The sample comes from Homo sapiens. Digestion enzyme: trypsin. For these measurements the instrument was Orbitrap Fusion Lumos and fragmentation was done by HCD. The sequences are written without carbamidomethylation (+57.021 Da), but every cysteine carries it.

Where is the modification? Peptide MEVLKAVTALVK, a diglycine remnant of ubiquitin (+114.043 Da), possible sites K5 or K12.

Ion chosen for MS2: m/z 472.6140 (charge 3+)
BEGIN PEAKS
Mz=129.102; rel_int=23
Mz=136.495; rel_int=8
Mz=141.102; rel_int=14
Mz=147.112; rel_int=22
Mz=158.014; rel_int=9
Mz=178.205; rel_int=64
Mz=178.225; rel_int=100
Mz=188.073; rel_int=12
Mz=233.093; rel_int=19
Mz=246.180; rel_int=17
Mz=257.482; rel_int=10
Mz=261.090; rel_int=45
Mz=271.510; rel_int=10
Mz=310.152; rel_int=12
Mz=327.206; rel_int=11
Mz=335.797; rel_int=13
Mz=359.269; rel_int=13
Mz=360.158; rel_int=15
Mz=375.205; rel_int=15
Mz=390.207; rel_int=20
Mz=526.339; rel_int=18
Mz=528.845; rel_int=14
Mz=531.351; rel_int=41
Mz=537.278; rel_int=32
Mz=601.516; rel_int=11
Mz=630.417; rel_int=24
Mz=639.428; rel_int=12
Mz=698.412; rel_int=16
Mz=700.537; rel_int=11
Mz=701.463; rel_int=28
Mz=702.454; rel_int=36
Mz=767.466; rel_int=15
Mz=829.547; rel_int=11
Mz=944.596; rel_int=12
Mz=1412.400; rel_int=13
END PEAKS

Result: site K5, MEVLK(+114.04)AVTALVK. Agreement with y5 at 531.351, y6 at 630.417 and y7 at 701.463 is found for K5 but not for K12.

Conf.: 99%
Peaks accounted for: 147.112 = y1, 246.180 = y2, 359.269 = y3, 531.351 = y5, 630.417 = y6, 701.463 = y7, 528.845 = y9^2, 261.090 = b2, 360.158 = b3, 129.102 = y1-H2O, 233.093 = a2